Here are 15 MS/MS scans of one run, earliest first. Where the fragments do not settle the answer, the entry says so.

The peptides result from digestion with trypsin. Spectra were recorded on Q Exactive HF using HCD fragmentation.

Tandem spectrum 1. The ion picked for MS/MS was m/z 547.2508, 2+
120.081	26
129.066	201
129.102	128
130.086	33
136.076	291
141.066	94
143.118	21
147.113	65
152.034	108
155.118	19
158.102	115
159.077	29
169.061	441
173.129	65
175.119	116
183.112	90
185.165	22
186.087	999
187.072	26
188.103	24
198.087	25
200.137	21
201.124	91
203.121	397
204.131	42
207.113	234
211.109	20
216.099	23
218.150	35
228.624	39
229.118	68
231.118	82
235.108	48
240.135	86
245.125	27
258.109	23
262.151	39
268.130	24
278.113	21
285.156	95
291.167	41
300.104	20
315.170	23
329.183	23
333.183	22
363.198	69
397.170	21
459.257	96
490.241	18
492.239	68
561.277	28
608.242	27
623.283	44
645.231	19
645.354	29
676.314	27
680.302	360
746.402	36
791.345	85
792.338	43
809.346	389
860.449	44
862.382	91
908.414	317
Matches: {"GQVEGME[Methyl]SSR": "low"}
Assignments: int EG-CO (159.077), b2-NH3 (169.061), y1 (175.119), b2 (186.087), int EG (187.072), int VE-CO (201.124), int VE-H2O (211.109), int VE (229.118), y2-NH3 (245.125), y2 (262.151), b3-NH3 (268.130), b3 (285.156), b4-NH3 (397.170), y4 (492.239), y5 (623.283), y6 (680.302), y7 (809.346), y8 (908.414)

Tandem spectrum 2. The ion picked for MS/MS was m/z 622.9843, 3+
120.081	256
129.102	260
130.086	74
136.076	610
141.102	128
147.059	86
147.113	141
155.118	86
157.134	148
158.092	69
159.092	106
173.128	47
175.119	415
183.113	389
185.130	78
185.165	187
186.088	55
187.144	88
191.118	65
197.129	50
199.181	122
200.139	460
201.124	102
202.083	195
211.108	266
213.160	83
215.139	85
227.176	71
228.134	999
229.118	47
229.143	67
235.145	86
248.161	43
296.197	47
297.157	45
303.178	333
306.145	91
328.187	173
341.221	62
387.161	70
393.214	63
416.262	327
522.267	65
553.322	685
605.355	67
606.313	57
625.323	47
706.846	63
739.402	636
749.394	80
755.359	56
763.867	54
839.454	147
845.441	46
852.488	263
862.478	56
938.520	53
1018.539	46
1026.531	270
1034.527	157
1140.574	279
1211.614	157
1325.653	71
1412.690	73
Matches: {"INLNSNANC[Propionamide]LWHIQR": "high"}
Assignments: y1-NH3 (158.092), W immonium (159.092), y1 (175.119), int NA (186.088), a2 (200.139), int NS (202.083), b2-NH3 (211.108), b2 (228.134), y2 (303.178), b3 (341.221), int NSNA (387.161), y3 (416.262), y4 (553.322), y9++ (606.313), y11++ (706.846), y5 (739.402), y12-NH3++ (755.359), y12++ (763.867), y6 (852.488), y7 (1026.531), y8 (1140.574), y9 (1211.614), y10 (1325.653), y11 (1412.690)

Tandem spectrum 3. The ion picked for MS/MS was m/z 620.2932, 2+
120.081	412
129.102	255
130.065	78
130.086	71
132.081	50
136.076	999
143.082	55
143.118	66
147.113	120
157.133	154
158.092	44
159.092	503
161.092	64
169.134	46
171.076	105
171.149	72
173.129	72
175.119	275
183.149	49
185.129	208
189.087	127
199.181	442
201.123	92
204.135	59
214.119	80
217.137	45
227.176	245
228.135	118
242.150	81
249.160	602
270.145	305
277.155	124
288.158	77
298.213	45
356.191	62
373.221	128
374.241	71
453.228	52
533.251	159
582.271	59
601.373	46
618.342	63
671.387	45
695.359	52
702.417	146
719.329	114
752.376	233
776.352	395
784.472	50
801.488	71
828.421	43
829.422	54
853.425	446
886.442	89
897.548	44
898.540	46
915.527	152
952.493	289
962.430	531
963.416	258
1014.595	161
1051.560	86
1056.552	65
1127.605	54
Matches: {"YIWGWC[Carbamidomethyl]PTR isolated at M+1": "very high"}
Assignments: Y immonium (136.076), y1-NH3 (158.092), W immonium (159.092), y1 (175.119), a2 (249.160), b2 (277.155), y3-NH3 (356.191), y3 (373.221), y4 (533.251), y5 (719.329), y6 (776.352), y7 (962.430), b7 (963.416)

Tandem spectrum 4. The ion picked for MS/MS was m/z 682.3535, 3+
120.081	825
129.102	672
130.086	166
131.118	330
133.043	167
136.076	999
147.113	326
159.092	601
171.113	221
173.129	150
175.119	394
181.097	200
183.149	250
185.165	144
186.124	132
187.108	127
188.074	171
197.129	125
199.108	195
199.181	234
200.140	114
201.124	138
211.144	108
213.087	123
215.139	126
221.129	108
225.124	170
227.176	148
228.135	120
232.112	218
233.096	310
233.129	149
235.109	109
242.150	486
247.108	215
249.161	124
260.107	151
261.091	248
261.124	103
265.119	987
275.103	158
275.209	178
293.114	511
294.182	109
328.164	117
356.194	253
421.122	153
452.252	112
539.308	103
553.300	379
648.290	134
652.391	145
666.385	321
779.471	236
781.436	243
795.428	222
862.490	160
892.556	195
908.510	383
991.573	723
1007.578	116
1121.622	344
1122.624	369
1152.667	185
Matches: {"EYLPTFSSQPIELNLHR isolated at M+1": "high"}
Assignments: F immonium (120.081), Y immonium (136.076), y1 (175.119), a2 (265.119), b2-H2O (275.103), b2 (293.114), y4 (539.308), y5 (652.391), y6 (781.436), y8 (991.573)

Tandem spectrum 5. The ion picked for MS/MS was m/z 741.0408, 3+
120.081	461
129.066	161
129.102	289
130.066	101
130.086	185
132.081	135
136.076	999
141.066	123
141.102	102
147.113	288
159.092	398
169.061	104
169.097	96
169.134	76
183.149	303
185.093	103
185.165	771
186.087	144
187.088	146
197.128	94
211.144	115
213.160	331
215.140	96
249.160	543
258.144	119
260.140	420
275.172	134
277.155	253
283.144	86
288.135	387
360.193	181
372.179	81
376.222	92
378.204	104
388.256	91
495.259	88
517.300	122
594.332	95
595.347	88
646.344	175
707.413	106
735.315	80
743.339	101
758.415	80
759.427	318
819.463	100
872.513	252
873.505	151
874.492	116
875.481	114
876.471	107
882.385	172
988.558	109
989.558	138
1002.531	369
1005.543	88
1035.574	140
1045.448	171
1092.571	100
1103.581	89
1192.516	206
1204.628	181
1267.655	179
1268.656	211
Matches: {"ANPIEDGTHSETFIIVNFSK isolated at M+2": "high"}
Assignments: F immonium (120.081), y1-H2O (129.102), y1-NH3 (130.086), y1 (147.113), b2-NH3 (169.061), b2 (186.087), b3 (283.144), y4 (495.259), y5 (594.332), y6 (707.413), y11-NH3 (1267.655), y11-NH3 13C (1268.656)

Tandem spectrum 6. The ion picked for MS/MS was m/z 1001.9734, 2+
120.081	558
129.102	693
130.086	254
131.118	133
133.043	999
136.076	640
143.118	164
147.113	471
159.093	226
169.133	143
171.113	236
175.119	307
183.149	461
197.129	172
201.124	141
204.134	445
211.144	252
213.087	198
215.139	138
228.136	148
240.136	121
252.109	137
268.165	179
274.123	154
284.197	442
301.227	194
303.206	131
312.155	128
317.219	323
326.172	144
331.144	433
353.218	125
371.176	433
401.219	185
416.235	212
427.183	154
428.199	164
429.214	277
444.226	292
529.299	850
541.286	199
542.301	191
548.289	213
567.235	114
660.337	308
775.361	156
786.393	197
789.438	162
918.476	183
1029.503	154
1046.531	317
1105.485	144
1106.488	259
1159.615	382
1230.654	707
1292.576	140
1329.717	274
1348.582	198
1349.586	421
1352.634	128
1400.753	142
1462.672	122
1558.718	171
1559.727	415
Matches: {"LGIC[Carbamidomethyl]PIGWTNDDMPDLGK isolated at M+1": "very high"}
Assignments: y1-H2O (129.102), y1-NH3 (130.086), C(cam) immonium (133.043), a2 (143.118), y1 (147.113), W immonium (159.093), b2 (171.113), y2 (204.134), int PIG (268.165), b3 (284.197), y3 (317.219), int PDL (326.172), int GIC[Carbamidomethyl] (331.144), int IC[Carbamidomethyl]P (371.176), a4 (416.235), int GIC[Carbamidomethyl]P (428.199), b4 (444.226), y5 (529.299), b5 (541.286), y6 (660.337), y7 (775.361), y10 (1105.485), y10 13C (1106.488), y12 (1348.582), y12 13C (1349.586), y14 (1558.718), y14 13C (1559.727)

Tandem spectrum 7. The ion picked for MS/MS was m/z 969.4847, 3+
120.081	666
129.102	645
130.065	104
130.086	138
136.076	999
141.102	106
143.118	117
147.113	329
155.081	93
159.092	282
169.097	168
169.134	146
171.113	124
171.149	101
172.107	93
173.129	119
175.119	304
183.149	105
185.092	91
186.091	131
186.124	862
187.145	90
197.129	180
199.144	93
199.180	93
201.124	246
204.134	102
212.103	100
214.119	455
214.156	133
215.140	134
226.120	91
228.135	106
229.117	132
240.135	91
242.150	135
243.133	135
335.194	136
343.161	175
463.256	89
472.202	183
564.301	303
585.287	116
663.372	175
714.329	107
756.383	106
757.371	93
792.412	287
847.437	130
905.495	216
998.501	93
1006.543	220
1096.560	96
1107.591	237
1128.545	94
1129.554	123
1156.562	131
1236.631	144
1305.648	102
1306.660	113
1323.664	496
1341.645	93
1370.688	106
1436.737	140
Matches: {"NVEELEKQWGQQISETTLEVTQSTK isolated at M+1": "very high"}
Assignments: y1-H2O (129.102), y1-NH3 (130.086), y1 (147.113), y3-H2O++ (159.092), int IS-CO (173.129), a2 (186.124), int TL-CO (187.145), int TL-H2O (197.129), int IS (201.124), b2 (214.119), int QI-CO (214.156), int TL (215.140), int VE (229.117), int QI (242.150), int EL (243.133), y3 (335.194), b3 (343.161), y4 (463.256), b4 (472.202), y5 (564.301), b5 (585.287), y6 (663.372), b6 (714.329), y7 (792.412), y8 (905.495), y9 (1006.543), y19++ (1096.560), y10 (1107.591), b9 (1156.562), y11 (1236.631), y12-H2O (1305.648), y12-H2O 13C (1306.660), y12 (1323.664), b11 (1341.645), y13 (1436.737)

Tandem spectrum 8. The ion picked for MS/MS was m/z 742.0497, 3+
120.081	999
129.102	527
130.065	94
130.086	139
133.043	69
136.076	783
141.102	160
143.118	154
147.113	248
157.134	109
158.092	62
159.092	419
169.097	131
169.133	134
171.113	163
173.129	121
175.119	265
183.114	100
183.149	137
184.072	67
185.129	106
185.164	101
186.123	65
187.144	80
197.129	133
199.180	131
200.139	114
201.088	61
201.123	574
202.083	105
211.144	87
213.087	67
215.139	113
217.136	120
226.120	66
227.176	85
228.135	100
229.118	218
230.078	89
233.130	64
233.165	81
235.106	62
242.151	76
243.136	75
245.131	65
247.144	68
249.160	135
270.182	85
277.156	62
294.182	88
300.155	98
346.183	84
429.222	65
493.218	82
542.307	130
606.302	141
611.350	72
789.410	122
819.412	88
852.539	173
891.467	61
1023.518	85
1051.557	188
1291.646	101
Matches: {"DIAWQLVHNVDINVIM[Oxidation]GGGR isolated at M+1": "high"}
Assignments: y1-NH3 (158.092), W immonium (159.092), y1 (175.119), a2 (201.123), b2 (229.118), b3 (300.155), y4 (346.183), y5-CH4SO (429.222), y5 (493.218), y6-CH4SO (542.307), y6 (606.302), y8 (819.412), b11 (1291.646)

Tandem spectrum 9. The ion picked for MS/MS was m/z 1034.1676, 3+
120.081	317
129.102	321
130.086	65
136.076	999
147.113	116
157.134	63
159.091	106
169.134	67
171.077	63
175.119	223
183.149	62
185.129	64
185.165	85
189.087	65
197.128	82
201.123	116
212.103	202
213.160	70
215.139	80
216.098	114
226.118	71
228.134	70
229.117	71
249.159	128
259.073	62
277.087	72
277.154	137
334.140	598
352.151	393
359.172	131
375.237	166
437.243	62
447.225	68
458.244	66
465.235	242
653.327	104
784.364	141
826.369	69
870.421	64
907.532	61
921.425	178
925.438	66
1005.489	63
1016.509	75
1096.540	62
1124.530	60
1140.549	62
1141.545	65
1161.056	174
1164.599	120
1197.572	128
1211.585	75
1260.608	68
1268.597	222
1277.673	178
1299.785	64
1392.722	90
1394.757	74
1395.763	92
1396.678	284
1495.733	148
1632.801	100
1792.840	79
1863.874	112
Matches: {"STYLVNTPNFVAC[Carbamidomethyl]HVQAYLHMYDVTR isolated at M+1": "very high"}
Assignments: F immonium (120.081), Y immonium (136.076), b2-H2O (171.077), y1 (175.119), int LV-CO (185.165), b2 (189.087), int VT (201.123), int PN (212.103), int LV (213.160), int NT (216.098), int VQ (228.134), int YL-CO (249.159), int YL (277.154), b3-H2O (334.140), b3 (352.151), int PNF (359.172), y3 (375.237), a4 (437.243), b4-H2O (447.225), int PNFV (458.244), b4 (465.235), y5 (653.327), y6 (784.364), y7 (921.425), y8-H2O (1016.509), y19++ (1161.056), y9 (1197.572), y20++ (1211.585), y10 (1268.597), y11 (1396.678), y12 (1495.733), y13 (1632.801), y14 (1792.840), y15 (1863.874)

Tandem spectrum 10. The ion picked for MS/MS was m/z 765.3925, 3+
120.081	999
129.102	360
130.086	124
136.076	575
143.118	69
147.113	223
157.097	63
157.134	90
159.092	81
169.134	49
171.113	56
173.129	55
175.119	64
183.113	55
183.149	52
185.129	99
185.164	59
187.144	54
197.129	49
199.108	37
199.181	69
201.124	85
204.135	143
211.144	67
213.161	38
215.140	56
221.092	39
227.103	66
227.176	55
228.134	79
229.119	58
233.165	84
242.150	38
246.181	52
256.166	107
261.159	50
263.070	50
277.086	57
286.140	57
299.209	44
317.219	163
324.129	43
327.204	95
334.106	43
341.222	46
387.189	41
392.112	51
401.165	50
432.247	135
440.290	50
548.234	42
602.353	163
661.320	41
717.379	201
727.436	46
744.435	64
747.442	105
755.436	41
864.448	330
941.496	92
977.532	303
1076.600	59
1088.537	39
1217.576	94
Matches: {"VGVAIDSLADM[Oxidation]EVLFDGIDLGK isolated at M+1": "very high"}
Assignments: F immonium (120.081), a2 (129.102), y1-NH3 (130.086), int VA-CO (143.118), y1 (147.113), b2 (157.097), int AI-CO (157.134), int VA (171.113), int SL-CO (173.129), int SL-H2O (183.113), int AI (185.129), int VL-CO (185.164), int SL (201.124), y2 (204.135), int VL (213.161), int GVA (228.134), int ID (229.119), int LF-CO (233.165), b3 (256.166), int LF (261.159), int DM[Oxidation] (263.070), int M[Oxidation]E (277.086), int DGI (286.140), y3-H2O (299.209), y3 (317.219), b4 (327.204), int ADM[Oxidation] (334.106), int GVAI (341.222), int AIDS (387.189), int DM[Oxidation]E (392.112), int DGID (401.165), y4 (432.247), b5 (440.290), y6 (602.353), y7 (717.379), a8 (727.436), b8 (755.436), y8 (864.448), b10 (941.496), y9 (977.532), y10 (1076.600), b11 (1088.537), b12 (1217.576)

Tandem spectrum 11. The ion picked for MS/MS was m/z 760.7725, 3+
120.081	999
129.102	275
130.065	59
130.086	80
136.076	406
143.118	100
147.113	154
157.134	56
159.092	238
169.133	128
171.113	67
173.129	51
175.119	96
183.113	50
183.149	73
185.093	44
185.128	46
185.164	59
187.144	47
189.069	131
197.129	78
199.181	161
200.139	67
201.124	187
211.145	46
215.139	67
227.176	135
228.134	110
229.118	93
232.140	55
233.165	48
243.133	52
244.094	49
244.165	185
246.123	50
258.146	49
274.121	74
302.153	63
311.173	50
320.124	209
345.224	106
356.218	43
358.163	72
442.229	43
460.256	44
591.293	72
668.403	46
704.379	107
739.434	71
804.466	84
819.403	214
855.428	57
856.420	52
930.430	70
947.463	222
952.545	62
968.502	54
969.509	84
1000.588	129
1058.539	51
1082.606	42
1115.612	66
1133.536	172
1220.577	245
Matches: {"LLEAQLAVGGIVDPVNSVFLPK isolated at M+1": "high"}
Assignments: F immonium (120.081), y1-H2O (129.102), y1-NH3 (130.086), y1 (147.113), a2 (199.181), b2 (227.176), int AVG (228.134), y2 (244.165), int PVN (311.173), b3 (356.218), int LEAQ (442.229), b6 (668.403), b7 (739.434), y7 (804.466), b10 (952.545), y9 (1000.588), y10 (1115.612)

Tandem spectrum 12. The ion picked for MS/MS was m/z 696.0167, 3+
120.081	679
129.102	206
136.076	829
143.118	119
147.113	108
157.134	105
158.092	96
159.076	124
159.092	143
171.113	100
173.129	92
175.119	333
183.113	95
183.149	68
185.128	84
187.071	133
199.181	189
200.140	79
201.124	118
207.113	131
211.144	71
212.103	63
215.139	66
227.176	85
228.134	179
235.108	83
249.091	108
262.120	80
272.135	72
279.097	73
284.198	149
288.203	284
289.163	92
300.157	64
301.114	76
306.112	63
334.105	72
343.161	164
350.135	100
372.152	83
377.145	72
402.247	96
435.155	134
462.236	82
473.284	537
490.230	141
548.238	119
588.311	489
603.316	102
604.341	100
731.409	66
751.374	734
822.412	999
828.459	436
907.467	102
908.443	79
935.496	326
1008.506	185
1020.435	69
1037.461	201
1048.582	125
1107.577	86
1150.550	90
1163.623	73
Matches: {"LNDFITM[Oxidation]GELIAYDALNR isolated at M+1": "very high"}
Assignments: F immonium (120.081), Y immonium (136.076), int IA-CO (157.134), y1-NH3 (158.092), int GE-CO (159.076), y1 (175.119), int IA (185.128), int GE (187.071), int LI-CO (199.181), a2 (200.140), int AY-CO (207.113), int IT (215.139), int LI (227.176), b2 (228.134), int AY (235.108), int TM[Oxidation] (249.091), y2-NH3 (272.135), int YD (279.097), y2 (289.163), int GEL (300.157), int TM[Oxidation]G (306.112), int M[Oxidation]GE (334.105), b3 (343.161), int AYD (350.135), int NDF (377.145), y3 (402.247), int TM[Oxidation]GE (435.155), a4 (462.236), y4 (473.284), b4 (490.230), y5 (588.311), b5 (603.316), y6 (751.374), y7 (822.412), y8 (935.496), b9-NH3 (1020.435), b9 (1037.461), y9 (1048.582), b10 (1150.550)

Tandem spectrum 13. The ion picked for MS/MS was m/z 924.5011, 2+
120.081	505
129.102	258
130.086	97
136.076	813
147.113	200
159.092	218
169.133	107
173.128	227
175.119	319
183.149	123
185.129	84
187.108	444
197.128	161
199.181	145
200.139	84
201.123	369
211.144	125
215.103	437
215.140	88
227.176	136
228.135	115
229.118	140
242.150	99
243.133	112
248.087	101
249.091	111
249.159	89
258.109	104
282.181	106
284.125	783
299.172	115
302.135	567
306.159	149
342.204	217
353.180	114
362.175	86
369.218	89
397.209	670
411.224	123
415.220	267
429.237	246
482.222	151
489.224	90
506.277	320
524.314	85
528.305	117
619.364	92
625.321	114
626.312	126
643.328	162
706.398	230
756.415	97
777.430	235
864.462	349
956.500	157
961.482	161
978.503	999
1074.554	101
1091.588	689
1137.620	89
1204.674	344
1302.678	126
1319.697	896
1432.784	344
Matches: {"DVSLIDLLNSASISIMR isolated at M+1": "very high"}
Assignments: int SL-CO (173.128), y1 (175.119), a2 (187.108), int LI-CO (199.181), int LN-CO (200.139), int SL (201.123), b2 (215.103), int LI (227.176), int LN (228.135), int ID (229.118), b3-H2O (284.125), b3 (302.135), y2 (306.159), int LID (342.204), b4-H2O (397.209), b4 (415.220), int SLID (429.237), y4 (506.277), b5 (528.305), y5 (619.364), b6-H2O (625.321), b6 (643.328), y6 (706.398), b7 (756.415), y7 (777.430), y8 (864.462), y9-NH3 (961.482), y9 (978.503), y10-NH3 (1074.554), y10 (1091.588), y11 (1204.674), y12-NH3 (1302.678), y12 (1319.697), y13 (1432.784)

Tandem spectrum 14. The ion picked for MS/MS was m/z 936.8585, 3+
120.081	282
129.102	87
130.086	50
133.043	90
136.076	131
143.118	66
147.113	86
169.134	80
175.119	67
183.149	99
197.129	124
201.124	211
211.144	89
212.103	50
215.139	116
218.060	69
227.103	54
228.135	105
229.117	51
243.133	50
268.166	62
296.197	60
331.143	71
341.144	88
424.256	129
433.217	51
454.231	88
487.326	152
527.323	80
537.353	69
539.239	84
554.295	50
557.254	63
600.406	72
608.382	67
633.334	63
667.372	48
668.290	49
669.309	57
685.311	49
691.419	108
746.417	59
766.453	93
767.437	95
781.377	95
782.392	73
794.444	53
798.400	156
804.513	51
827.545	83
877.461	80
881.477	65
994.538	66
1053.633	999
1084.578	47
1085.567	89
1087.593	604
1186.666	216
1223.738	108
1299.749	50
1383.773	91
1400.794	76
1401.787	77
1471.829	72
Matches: {"DIPNGATILVGGFGLC[Carbamidomethyl]GIPENLIGGLLK": "high"}
Assignments: F immonium (120.081), y1-H2O (129.102), y1-NH3 (130.086), C(cam) immonium (133.043), y1 (147.113), a2 (201.124), int IGG (228.135), b2 (229.117), int GIP (268.166), int GLC[Carbamidomethyl] (331.143), int PEN (341.144), int IPEN (454.231), y5 (487.326), y10++ (527.323), int PNGATI (554.295), y6 (600.406), b7 (669.309), b8 (782.392), y8 (827.545), b9-H2O (877.461), b10 (994.538), y10 (1053.633), y12 (1223.738), y13 (1383.773)

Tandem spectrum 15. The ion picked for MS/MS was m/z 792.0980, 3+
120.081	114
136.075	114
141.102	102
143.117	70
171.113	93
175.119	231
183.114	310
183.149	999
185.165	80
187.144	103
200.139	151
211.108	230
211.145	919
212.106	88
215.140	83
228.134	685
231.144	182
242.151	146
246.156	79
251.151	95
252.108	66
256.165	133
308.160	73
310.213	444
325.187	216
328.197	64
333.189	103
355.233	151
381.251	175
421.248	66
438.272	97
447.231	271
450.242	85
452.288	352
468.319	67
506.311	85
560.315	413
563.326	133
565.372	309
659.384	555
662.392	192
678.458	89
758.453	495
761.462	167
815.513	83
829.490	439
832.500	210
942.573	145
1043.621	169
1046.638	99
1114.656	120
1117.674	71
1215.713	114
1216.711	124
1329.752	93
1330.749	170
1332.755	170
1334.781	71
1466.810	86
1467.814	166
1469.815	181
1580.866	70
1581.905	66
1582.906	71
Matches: {"GLAHAIRLLLEYTETPYQER isolated at M+1": "very low", "LGALPAGTSGEAETELRSFIAKR": "very low"}
More than one peptide fits the precursor and some of the fragments.
Assignments, assuming the first: Y immonium (136.075), a2 (143.117), b2 (171.113), y1 (175.119), b3 (242.151), b5 (450.242), b6 (563.326), b8 (832.500), b12-H2O (1332.755), b14 (1580.866)